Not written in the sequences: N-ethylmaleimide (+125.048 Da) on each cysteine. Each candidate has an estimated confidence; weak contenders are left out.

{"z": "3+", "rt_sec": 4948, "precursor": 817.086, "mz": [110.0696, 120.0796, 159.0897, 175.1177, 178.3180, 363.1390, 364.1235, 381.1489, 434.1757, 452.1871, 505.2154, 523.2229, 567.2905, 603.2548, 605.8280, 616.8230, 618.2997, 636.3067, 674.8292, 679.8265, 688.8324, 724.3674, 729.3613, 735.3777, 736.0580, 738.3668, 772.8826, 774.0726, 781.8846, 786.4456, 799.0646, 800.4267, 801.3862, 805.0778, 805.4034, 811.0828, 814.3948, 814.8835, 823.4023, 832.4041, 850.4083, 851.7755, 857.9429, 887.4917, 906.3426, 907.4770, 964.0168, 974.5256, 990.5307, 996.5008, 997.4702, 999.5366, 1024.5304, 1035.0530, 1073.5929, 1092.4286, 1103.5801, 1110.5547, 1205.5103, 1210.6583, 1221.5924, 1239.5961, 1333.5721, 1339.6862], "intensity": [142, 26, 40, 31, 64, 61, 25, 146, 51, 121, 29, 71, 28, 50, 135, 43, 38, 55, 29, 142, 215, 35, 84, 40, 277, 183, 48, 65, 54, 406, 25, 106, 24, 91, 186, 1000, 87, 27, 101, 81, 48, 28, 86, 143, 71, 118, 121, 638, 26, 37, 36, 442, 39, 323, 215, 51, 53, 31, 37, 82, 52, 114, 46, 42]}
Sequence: ENHAALVDFLEHVSTPGSSAVLR
Estimated confidence: 99%
Close rivals: -
PTMs: none; Chemical formula: C107H169N31O35; Calculated mass: 2448.2397 Da; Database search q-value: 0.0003; Measured neutral mass: 2448.236 Da; Order not shown by the fragments: P16-L22
Peak labels: 110.0696 -> imm(H); 120.0796 -> imm(F); 175.1177 -> y1; 363.1390 -> b3-H2O; 364.1235 -> b3-NH3; 381.1489 -> b3; 434.1757 -> b4-H2O; 452.1871 -> b4; 505.2154 -> b5-H2O; 523.2229 -> b5; 605.8280 -> y12++; 618.2997 -> b6-H2O; 636.3067 -> b6; 679.8265 -> b12-H2O++; 688.8324 -> b12++; 729.3613 -> b13-H2O++; 735.3777 -> b7; 736.0580 -> y21+++; 738.3668 -> b13++; 772.8826 -> b14-H2O++; 774.0726 -> y22+++; 781.8846 -> b14++; 786.4456 -> y8; 800.4267 -> y15++; 811.0828 -> precursor-H2O+++; 823.4023 -> b15-H2O++; 832.4041 -> b15++; 850.4083 -> b8; 857.9429 -> y16++; 887.4917 -> y9; 907.4770 -> y17++; 964.0168 -> y18++; 974.5256 -> y10; 990.5307 -> y19-H2O++; 997.4702 -> b9; 999.5366 -> y19++; 1035.0530 -> y20++; 1073.5929 -> y11; 1103.5801 -> y21++; 1110.5547 -> b10; 1210.6583 -> y12; 1221.5924 -> b11-H2O; 1239.5961 -> b11; 1339.6862 -> y13

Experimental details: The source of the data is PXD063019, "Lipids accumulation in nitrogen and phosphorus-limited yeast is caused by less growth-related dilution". The study's record names Yarrowia lipolytica and Rhodotorula toruloides. Experimental condition: strain: IFO0880; material: cells; method: label-free data-dependent acquisition, Orbitrap Fusion Lumos. Digest: trypsin. Peptides were fragmented with HCD.